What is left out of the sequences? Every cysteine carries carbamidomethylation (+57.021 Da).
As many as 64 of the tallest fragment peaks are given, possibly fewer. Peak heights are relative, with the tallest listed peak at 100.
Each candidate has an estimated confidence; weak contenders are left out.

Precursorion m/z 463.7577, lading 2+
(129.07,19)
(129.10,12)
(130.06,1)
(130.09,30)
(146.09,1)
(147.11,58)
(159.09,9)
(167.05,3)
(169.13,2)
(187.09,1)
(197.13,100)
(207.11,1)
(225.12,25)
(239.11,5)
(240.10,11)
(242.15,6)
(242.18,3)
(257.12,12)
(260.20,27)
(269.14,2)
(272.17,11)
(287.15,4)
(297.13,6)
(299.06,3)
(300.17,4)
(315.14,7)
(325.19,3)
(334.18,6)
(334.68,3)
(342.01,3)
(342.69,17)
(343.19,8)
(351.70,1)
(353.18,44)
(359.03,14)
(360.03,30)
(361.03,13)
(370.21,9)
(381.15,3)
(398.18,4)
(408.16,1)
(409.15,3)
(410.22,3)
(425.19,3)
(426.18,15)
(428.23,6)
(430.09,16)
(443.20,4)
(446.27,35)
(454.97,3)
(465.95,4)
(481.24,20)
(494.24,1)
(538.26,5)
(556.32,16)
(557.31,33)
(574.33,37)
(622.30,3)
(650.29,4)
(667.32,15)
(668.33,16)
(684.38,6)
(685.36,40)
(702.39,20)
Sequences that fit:
#1 (pyro)-QIQQWIK (confidence 0.99)
Molecular formula: C44H67N11O11 | Mass error: -1.4 ppm | Share of listed intensity explained: 72% | Backbone bonds with an ion: 5 of 6 | Species: Homo sapiens | Observed mass: 925.501 Da
Peak labels: y1 (147.11), y2 (260.20), y3 (446.27), y4 (574.33), y5 (702.39), y5^2 (351.70), b2 (225.12), b3 (353.18), b4 (481.24), b5 (667.32), y1-H2O (129.10), y1-NH3 (130.09), y2-H2O (242.18), y4-H2O (556.32), y4-NH3 (557.31), y5-NH3 (685.36), b2-H2O (207.11), b5-NH3 (650.29), a2 (197.13), a3 (325.19), internal IQ (242.15), internal QQ (257.12), internal WI-CO (272.17), internal QW-CO (287.15), internal WI (300.17), internal QW (315.14), internal IQQ (370.21), internal QWI (428.23), internal QQW (443.20), imm W (159.09)

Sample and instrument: Sampled organism(s): Homo sapiens. Proteolysis: trypsin. MS2 fragmentation method: HCD.